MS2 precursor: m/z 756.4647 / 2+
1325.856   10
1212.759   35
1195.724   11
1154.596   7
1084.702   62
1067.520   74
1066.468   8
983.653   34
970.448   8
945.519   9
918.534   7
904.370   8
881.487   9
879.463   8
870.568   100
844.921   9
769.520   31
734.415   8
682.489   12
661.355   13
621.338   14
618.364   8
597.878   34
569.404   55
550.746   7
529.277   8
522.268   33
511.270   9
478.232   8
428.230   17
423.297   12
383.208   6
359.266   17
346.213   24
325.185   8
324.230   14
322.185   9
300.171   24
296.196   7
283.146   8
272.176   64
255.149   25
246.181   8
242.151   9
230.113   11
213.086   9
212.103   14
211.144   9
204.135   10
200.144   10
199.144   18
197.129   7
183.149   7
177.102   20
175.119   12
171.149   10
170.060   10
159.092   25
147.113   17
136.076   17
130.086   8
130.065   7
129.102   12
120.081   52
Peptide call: WLQTITSLPILVK (almost certain)
Modifications: none; Molecular formula: C73H122N16O18; Matched intensity: 57%; Order not shown by the fragments: P9-I10
Peak annotations: 129.10: y1-H2O; 130.09: y1-NH3; 147.11: y1; 159.09: W immonium; 183.15: int(LP-CO); 211.14: int(LP); 212.10: int(QT-H2O); 230.11: int(QT); 242.15: int(LQ); 246.18: y2; 272.18: a2; 300.17: b2; 324.23: int(LPI); 359.27: y3; 423.30: int(PILV); 428.23: b3; 511.27: b4-H2O; 529.28: b4; 569.40: y5; 597.88: y11-H2O(2+); 682.49: y6; 769.52: y7; 870.57: y8; 983.65: y9; 1084.70: y10; 1195.72: y11-NH3; 1212.76: y11; 1325.86: y12

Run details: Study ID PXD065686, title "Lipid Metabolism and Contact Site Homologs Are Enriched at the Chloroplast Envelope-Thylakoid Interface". Taxon: Lathyrus oleraceus. Conditions of this sample: material: chloroplast membrane fraction; extract: sucrose gradient membrane fraction, in-gel tryptic digest. Protein digestion was performed with trypsin. MS used: Orbitrap Eclipse.